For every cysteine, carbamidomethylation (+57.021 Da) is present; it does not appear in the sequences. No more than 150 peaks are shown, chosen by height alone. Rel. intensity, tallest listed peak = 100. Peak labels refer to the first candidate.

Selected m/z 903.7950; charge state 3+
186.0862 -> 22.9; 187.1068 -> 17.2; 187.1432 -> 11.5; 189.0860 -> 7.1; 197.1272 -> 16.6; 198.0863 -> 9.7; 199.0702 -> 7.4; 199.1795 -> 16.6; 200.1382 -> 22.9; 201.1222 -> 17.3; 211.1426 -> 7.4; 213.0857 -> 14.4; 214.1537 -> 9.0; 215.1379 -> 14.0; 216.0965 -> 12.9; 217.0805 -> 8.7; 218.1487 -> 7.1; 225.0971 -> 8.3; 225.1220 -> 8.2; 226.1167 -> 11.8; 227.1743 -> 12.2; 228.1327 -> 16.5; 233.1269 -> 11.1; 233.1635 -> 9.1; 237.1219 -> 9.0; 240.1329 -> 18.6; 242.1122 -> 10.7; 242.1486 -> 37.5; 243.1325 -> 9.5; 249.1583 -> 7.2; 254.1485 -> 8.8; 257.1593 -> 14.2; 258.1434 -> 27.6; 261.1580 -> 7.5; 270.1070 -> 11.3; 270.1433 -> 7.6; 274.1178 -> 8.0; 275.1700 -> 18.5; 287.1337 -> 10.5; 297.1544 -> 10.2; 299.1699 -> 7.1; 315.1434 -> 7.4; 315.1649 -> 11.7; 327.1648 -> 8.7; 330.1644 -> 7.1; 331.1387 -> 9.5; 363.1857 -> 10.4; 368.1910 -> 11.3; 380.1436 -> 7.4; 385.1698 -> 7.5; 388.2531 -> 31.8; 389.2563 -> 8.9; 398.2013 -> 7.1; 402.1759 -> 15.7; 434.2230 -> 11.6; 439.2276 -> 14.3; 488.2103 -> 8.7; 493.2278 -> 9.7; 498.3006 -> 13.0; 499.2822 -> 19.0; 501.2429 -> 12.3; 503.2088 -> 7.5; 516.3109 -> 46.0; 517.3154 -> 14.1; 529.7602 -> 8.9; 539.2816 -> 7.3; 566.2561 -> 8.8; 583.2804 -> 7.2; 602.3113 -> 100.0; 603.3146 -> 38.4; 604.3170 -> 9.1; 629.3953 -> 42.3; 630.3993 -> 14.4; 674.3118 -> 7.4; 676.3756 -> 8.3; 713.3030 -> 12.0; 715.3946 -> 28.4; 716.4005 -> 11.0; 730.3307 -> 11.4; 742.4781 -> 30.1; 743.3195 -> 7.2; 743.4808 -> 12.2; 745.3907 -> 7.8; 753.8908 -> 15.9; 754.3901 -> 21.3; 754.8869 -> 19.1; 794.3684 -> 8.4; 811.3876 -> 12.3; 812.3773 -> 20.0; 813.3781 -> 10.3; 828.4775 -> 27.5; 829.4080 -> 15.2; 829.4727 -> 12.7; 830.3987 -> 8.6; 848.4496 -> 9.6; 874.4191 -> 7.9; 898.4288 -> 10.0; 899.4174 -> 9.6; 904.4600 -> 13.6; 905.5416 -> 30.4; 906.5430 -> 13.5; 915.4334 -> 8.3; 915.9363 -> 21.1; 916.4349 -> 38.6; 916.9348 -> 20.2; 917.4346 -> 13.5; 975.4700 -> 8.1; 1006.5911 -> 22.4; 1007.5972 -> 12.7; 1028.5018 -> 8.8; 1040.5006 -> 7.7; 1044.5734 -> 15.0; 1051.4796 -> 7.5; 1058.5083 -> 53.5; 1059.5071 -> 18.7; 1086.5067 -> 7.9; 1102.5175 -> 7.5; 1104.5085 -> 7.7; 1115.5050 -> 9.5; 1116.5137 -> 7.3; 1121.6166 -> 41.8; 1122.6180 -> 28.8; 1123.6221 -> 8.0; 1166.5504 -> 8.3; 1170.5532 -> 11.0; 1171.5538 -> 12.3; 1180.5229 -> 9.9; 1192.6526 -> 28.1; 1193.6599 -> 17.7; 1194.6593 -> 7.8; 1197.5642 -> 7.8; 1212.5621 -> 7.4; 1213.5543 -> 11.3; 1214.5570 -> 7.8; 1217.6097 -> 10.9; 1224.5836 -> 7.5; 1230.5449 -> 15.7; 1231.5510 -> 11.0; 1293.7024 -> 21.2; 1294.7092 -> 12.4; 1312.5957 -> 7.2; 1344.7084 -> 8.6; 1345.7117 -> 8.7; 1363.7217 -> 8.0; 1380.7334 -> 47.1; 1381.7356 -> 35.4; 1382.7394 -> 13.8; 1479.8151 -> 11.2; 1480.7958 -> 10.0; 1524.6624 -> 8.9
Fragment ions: 186.09 (b2) | 228.13 (int. GAV) | 257.16 (y2-H2O) | 258.14 (y2-NH3) | 270.11 (b3-NH3) | 275.17 (y2) | 287.13 (b3) | 297.15 (int. NSL-H2O) | 315.14 (int. WGA) | 315.16 (int. NSL) | 330.16 (int. SLE) | 331.14 (int. SWG) | 380.14 (int. DTY) | 388.25 (y3) | 389.26 (y3 M+1) | 402.18 (int. SWGA) | 488.21 (b5) | 493.23 (int. DTYL) | 498.30 (y4-H2O) | 499.28 (y4-NH3) | 516.31 (y4) | 517.32 (y4 M+1) | 583.28 (b6-H2O) | 629.40 (y5) | 630.40 (y5 M+1) | 713.30 (b7-NH3) | 730.33 (b7) | 742.48 (y6) | 743.48 (y6 M+1) | 811.39 (b8-H2O) | 812.38 (b8-NH3) | 813.38 (b8-NH3 M+1) | 829.41 (b8) | 898.43 (b9-H2O) | 899.42 (b9-NH3) | 905.54 (y7) | 906.54 (y7 M+1) | 916.43 (b9) | 917.43 (b9 M+1) | 1006.59 (y8) | 1007.60 (y8 M+1) | 1102.52 (b10) | 1121.62 (y9) | 1122.62 (y9 M+1) | 1123.62 (y9 M+2) | 1192.65 (y10) | 1193.66 (y10 M+1) | 1194.66 (y10 M+2) | 1212.56 (b12-H2O) | 1213.55 (b12-NH3) | 1214.56 (b12-NH3 M+1) | 1293.70 (y11) | 1294.71 (y11 M+1) | 1312.60 (b13-NH3) | 1380.73 (y12) | 1381.74 (y12 M+1) | 1382.74 (y12 M+2) | 1479.82 (y13)
Leading candidate: ANTNSLEVSWGAVSTADTYLLQLQK, 0.99
Elemental formula: C119H189N31O41 | Calculated mass: 2708.3657 Da | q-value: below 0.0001 | Protein: Host cell factor 1 (hcfc1a, A0A671W569) | Protein's organism: Sparus aurata | Stretches of unproven order: A1-N2, N4-S5, L6-E7, G11-A12, Q24-K25

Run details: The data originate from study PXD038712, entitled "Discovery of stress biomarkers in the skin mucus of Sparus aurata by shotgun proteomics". Sample organism: Sparus aurata. Experimental condition: material: skin mucus; treatment: hypoxia. Digest: trypsin. MS used: Q Exactive.